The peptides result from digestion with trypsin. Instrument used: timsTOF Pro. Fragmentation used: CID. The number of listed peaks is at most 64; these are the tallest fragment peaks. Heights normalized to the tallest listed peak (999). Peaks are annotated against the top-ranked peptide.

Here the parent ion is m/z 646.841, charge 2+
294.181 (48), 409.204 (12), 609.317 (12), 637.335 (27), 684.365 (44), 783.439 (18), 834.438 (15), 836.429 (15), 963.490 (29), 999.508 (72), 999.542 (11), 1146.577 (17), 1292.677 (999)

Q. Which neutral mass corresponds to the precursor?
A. In daltons, 1291.667, from (m/z − 1.00728) × 2.

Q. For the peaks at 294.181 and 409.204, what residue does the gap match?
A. For a gap of 115.023, the match is aspartate (D), with residue mass 115.027.

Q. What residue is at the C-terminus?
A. K = lysine.

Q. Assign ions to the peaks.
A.
- y2, 294.181
- y3, 409.204
- y5, 609.317
- b6, 684.365
- b7, 783.439
- b9, 999.508
- b10, 1146.577
- p, 1292.677

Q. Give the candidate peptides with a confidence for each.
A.
#1 RGLEIDVTDFK, probability 99%

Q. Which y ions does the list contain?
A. y2, y3 and y5.

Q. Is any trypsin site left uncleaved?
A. Yes, 1: after R1.